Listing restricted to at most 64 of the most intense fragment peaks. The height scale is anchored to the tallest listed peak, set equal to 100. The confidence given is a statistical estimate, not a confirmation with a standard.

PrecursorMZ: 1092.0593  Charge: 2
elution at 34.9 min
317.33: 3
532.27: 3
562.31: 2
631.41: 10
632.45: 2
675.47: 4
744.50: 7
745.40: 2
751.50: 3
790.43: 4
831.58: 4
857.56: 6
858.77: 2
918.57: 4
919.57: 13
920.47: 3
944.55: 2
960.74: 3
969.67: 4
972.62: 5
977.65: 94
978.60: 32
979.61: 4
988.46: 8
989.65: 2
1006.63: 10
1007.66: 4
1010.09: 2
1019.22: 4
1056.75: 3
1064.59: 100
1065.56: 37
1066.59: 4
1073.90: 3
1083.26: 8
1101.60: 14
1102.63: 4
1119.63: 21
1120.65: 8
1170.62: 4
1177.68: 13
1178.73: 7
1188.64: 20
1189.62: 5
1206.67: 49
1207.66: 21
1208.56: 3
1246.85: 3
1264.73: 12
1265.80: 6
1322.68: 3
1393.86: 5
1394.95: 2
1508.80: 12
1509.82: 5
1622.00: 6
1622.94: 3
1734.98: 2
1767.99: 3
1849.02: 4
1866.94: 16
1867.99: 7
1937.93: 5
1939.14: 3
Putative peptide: ADYVILDESLSPETYAVAVK (0.99)
Intensity explained: 86%; Neutral mass: 2182.104 Da; Residues the ladder does not order: D2-V4, P12-E13, T14-A16, V19-K20
Fragment matches: [(317.33, "y3+"), (562.31, "b5+"), (675.47, "b6+"), (751.50, "y7+"), (790.43, "b7+"), (919.57, "b8+"), (920.47, "b8+ iso1"), (977.65, "y9+"), (978.60, "y9+ iso1"), (988.46, "b9-H2O+"), (989.65, "b9-H2O+ iso1"), (1006.63, "b9+"), (1007.66, "b9+ iso1"), (1056.75, "y19++"), (1064.59, "y10+"), (1065.56, "y10+ iso1"), (1083.26, "parent-H2O++"), (1101.60, "b10-H2O+"), (1119.63, "b10+"), (1120.65, "b10+ iso1"), (1177.68, "y11+"), (1188.64, "b11-H2O+"), (1189.62, "b11-H2O+ iso1"), (1206.67, "b11+"), (1207.66, "b11+ iso1"), (1246.85, "y12-H2O+"), (1264.73, "y12+"), (1265.80, "y12+ iso1"), (1393.86, "y13+"), (1394.95, "y13+ iso1"), (1508.80, "y14+"), (1509.82, "y14+ iso1"), (1622.00, "y15+"), (1622.94, "y15+ iso1"), (1734.98, "y16+"), (1767.99, "b16+"), (1849.02, "b17-H2O+"), (1866.94, "b17+"), (1867.99, "b17+ iso1"), (1937.93, "b18+")]

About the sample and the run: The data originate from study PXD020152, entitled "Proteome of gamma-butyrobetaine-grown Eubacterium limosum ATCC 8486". The origin of the sample is Eubacterium limosum. Conditions of this sample: strain: ATCC 8486; genome: CP019962.1; material: cells; treatment: gamma-butyrobetaine as growth substrate; dose: 50 mM; medium: defined anaerobic low salt medium. Digested with trypsin. The peptides were measured on Orbitrap Fusion. Fragment masses are of low resolution, good to about 0.5 m/z.